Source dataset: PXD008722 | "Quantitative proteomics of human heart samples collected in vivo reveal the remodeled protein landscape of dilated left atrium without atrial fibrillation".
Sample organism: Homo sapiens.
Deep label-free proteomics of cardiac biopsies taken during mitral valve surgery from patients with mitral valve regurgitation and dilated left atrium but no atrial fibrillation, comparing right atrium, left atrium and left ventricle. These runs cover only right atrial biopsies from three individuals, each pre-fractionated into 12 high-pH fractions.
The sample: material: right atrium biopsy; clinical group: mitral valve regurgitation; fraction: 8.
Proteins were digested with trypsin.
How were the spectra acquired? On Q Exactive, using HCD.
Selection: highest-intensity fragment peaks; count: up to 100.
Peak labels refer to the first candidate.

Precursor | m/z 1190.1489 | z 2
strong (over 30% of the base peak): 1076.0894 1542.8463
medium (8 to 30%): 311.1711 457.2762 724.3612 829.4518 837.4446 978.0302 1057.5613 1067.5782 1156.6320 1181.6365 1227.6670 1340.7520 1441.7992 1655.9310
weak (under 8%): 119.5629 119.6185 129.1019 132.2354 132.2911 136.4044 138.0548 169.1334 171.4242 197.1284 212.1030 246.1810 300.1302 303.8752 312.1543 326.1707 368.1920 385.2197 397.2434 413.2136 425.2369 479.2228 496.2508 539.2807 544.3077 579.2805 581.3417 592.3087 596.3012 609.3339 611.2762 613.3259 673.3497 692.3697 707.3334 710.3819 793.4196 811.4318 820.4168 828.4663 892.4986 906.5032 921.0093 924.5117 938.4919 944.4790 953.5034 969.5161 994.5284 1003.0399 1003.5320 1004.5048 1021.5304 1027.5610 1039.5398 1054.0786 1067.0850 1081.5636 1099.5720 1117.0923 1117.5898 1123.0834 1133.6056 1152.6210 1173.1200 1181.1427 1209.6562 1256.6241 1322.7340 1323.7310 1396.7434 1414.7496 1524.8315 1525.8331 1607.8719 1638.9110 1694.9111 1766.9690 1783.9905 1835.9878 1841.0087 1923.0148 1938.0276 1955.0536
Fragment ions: y2 at 246.1810, y4 at 457.2762, y5 at 544.3077, y6 at 673.3497, y7 at 829.4518, y8 at 944.4790, y9 at 1057.5613, y10 at 1156.6320, y11 at 1227.6670, y12 at 1340.7520, y13 at 1441.7992, y14 at 1542.8463, y15 at 1655.9310, y15 2+ at 828.4663, y16 at 1783.9905, y16 2+ at 892.4986, y17 at 1841.0087, y17 2+ at 921.0093, y18 at 1955.0536, y18 2+ at 978.0302, y19 2+ at 1027.5610, y20 2+ at 1076.0894, y21 2+ at 1133.6056, b3 at 326.1707, b4 at 425.2369, b5 at 539.2807, b6 at 596.3012, b7 at 724.3612, b8 at 837.4446, b9 at 938.4919, b10 at 1039.5398, b11 at 1152.6210, b13 at 1322.7340, b17 at 1835.9878, b18 at 1923.0148, b21 2+ at 1117.0923, y1-H2O at 129.1019, y11-H2O at 1209.6562, y12-NH3 at 1323.7310, y14-H2O at 1524.8315, y14-NH3 at 1525.8331, y15-NH3 at 1638.9110, y16-NH3 at 1766.9690, y18-NH3 at 1938.0276, y18-NH3 2+ at 969.5161, y20-H2O 2+ at 1067.0850, b6-NH3 at 579.2805, b7-NH3 at 707.3334, b8-NH3 at 820.4168, b10-H2O at 1021.5304, b18-NH3 2+ at 953.5034, a4 at 397.2434, precursor-H2O 2+ at 1181.1427, precursor-NH3 2+ at 1181.6365, int PV-CO at 169.1334, int PV at 197.1284, int PN at 212.1030, int NGQ at 300.1302, int PVN at 311.1711, int DPV at 312.1543, int PVNG at 368.1920, int LDR at 385.2197, int NGQI at 413.2136, int PVNGQ at 496.2508, int PVNGQI at 609.3339, b21 2+ isotope at 1117.5898
Call: IDPVNGQITTIAVLDRESPNVK
Est. probability: 0.99
PTMs: none
Formula: C103H175N29O35
Calculated mass: 2378.2805 Da
Bonds covered: 20 of 21
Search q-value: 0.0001
Protein's organism: Homo sapiens